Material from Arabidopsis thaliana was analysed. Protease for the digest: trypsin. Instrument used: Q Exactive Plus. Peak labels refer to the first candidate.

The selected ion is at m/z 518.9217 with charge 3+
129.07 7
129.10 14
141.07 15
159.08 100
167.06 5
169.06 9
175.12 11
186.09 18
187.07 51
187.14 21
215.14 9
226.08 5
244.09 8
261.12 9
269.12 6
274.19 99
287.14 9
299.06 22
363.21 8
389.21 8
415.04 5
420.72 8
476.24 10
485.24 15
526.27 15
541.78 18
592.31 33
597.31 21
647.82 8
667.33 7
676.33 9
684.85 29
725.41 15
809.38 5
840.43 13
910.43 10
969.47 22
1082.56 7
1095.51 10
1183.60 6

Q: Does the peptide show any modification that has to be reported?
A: No reportable modification.

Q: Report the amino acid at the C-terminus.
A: Arginine (R)

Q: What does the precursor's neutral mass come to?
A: By the relation M = (m/z − 1.00728) × 3, M is 1553.743 Da.

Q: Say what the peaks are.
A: y1 (175.12) | y2 (274.19) | y3 (389.21) | y4 (526.27) | y5 (597.31) | y6 (725.41) | y6^2 (363.21) | y7 (840.43) | y7^2 (420.72) | y8 (969.47) | y8^2 (485.24) | y9 (1082.56) | y9^2 (541.78) | y10 (1183.60) | y10^2 (592.31) | y12^2 (684.85) | b2 (187.07) | b3 (244.09) | y8-H2O^2 (476.24) | y11-NH3^2 (647.82) | y12-NH3^2 (676.33) | b2-H2O (169.06) | b3-H2O (226.08) | a2 (159.08) | int(AG) (129.07) | int(GQ) (186.09) | int(TI-CO) (187.14) | int(TI) (215.14) | int(GQT-H2O) (269.12) | int(GQT) (287.14)

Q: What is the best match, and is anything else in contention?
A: DAGQTIEDKAHDVR
Confidence in the match: almost certain, 99%
Alternatives: n/a

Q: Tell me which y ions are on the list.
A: y1, y2, y3, y4, y5, y6, y7, y8, y9, y10 and y12.